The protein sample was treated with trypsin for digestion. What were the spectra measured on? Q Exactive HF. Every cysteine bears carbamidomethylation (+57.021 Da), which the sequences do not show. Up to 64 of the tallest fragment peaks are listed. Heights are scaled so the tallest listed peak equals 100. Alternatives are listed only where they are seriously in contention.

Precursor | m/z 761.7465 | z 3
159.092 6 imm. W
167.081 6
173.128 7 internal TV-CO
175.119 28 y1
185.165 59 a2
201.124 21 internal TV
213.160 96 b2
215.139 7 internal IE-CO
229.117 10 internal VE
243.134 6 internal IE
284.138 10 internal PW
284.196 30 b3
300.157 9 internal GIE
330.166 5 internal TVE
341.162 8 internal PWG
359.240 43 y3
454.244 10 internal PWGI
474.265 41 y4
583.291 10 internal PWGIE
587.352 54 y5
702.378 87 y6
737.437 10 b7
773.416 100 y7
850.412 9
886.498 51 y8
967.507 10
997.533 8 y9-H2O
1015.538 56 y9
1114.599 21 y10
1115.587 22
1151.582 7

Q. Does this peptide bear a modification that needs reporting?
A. None to report.

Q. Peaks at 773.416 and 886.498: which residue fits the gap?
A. The residue mass of leucine or isoleucine (L/I) is 113.084, which matches the gap of 113.082.

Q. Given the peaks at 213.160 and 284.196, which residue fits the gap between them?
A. It works out to 71.036, which fits alanine (A) (residue mass 71.037).

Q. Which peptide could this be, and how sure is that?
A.
- VLAPWGIETTTVELADIDALR, confident

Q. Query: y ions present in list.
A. y1, y3, y4, y5, y6, y7, y8, y9 and y10.